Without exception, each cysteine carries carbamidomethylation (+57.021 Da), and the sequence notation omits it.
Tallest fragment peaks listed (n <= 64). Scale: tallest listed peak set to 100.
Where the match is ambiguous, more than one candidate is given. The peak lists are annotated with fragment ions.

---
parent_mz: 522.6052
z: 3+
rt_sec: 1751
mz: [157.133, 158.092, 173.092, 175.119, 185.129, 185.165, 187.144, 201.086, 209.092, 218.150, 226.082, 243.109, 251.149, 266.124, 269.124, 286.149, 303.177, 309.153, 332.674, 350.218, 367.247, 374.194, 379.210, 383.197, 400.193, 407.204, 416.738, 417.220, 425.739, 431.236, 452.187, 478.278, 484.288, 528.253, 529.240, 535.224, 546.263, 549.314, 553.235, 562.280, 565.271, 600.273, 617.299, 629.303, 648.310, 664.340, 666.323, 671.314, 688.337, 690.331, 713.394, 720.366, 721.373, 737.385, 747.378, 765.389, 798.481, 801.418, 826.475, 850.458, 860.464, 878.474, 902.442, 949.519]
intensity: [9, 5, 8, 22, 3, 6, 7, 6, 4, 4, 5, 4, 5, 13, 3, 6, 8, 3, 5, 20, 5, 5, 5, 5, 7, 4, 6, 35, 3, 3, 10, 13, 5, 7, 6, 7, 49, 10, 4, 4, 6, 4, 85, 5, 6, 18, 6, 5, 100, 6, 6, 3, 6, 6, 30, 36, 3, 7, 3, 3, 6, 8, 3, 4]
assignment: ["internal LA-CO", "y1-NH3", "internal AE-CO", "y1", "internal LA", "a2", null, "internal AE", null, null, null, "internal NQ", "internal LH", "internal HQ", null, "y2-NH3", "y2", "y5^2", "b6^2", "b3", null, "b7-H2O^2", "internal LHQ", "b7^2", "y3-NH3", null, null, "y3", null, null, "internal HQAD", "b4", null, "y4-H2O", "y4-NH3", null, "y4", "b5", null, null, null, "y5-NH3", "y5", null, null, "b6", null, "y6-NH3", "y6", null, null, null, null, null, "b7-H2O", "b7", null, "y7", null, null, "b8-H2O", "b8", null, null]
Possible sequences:
#1 VLHQADTLAAENQR - confident
Calculated mass: 1564.7958 Da; Share of listed intensity explained: 82%; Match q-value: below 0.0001; Taxon: Cupriavidus metallidurans; Order not fixed by the main ion series: V1-H3

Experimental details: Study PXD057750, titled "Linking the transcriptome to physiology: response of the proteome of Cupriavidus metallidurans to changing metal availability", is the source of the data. The biological source of the sample is Cupriavidus metallidurans CH34. Sample details: medium: Tris-buffered mineral salt medium with sodium gluconate. The digesting enzyme was trypsin. Fragmentation: HCD; instrument: Orbitrap Exploris 480.